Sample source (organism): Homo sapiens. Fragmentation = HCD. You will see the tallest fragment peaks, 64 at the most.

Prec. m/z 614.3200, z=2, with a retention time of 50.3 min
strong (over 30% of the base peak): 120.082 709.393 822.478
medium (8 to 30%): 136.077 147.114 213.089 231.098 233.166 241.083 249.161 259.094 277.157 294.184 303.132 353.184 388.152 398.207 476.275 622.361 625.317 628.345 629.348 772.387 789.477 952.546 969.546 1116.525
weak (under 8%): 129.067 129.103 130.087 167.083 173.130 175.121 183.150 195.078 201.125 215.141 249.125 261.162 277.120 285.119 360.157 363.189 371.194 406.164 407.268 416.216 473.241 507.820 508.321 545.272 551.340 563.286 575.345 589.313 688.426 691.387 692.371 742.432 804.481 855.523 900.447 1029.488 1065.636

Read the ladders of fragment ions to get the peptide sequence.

With a charge of 2+, the precursor at m/z 614.3200 amounts to 1226.625 Da as a neutral molecule.

y series read C-terminus first; origin at water plus a proton (19.018):
y1 147.114: +128.096 = K
y2 294.184: +147.070 = F
y3 407.268: +113.084 = L/I
y4 508.321: +101.053 = T
y5 622.361: +114.040 = N
y6 709.393: +87.032 = S
y7 822.478: +113.085 = L/I
y8 969.546: +147.068 = F
Step from the last y ion to MH+: 258.09 = a gap consistent with E + E

b ladder, read from the N-terminal end, beginning with a proton (1.007):
b2 259.094: +258.087 = a gap consistent with E + E
b3 406.164: +147.070 = F

Sequence with mass gaps: [258.087 Da]FLSNTLFK. Each L may be isoleucine.

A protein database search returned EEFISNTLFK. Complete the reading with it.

258.087 Da is EE, whose residues add up to 258.085.
Total: 1226.618 Da calculated, 1226.625 Da from the precursor.

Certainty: 99%
What each peak is: 709.393 -> y(6), 120.082 -> immonium F, 822.478 -> y(7), 969.546 -> y(8), 259.094 -> b(2), 231.098 -> a(2), 233.166 -> int(FI-CO), 294.184 -> y(2), 241.083 -> b(2)-H2O, 388.152 -> b(3)-H2O, 277.157 -> y(2)-NH3, 622.361 -> y(5), 476.275 -> y(8)-H2O 2+, 303.132 -> int(SNT), 147.114 -> y(1), 416.216 -> int(ISNT), 407.268 -> y(3), 508.321 -> y(4), 406.164 -> b(3), 215.141 -> int(TL), 129.103 -> y(1)-H2O, 201.125 -> int(IS), 130.087 -> y(1)-NH3, 692.371 -> y(6)-NH3, 691.387 -> y(6)-H2O, 261.162 -> int(FI), 249.125 -> int(EF-CO), 173.130 -> int(IS-CO), 277.120 -> int(EF)